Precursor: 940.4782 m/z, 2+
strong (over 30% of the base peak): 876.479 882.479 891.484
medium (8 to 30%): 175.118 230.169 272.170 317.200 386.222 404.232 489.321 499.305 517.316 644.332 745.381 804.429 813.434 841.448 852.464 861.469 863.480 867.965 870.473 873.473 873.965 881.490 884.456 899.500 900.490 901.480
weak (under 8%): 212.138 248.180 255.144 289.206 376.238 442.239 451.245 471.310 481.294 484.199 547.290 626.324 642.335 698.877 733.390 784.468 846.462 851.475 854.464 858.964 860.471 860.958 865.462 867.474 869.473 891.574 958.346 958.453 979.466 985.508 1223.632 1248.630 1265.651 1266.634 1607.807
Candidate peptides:
- [TMT6plex]-SS[Phospho]LPGIDTRPSTSPR (almost certain)
PTMs: a TMT 6/10/11-plex tag on the N-terminus and phosphorylation on S2
Protein: Trichohyalin-plectin-homology domain-containing protein (CHLRE_14g629200v5, A8IUX7)
Observed mass: 1878.942 Da
Residues the ladder does not order: P4-D7, T8-R9, P10-S13
Ion assignments: 175.12 y1+, 230.17 cleaved tag, 255.14 y2-NH3+, 272.17 y2+, 289.21 a1+, 317.20 b1+, 386.22 b2-H3PO4+, 442.24 y4-H2O+, 451.25 y8++, 484.20 b2+, 499.31 b3-H3PO4+, 626.32 y6-H2O+, 642.34 y12++, 644.33 y6+, 698.88 y13++, 733.39 y14-H3PO4++, 804.43 b14-H3PO4++, 881.49 b7-H3PO4+, 884.46 y8-NH3+, 891.48 prec-H3PO4++, 901.48 y8+, 979.47 b7+, 1265.65 y12-H2O+, 1266.63 y12-NH3+

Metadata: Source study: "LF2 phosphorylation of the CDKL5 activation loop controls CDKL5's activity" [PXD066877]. The specimen is from Chlamydomonas reinhardtii. Sample conditions: method: TMT 6-plex, Q Exactive Plus. The digestion used trypsin. Frag. method: HCD.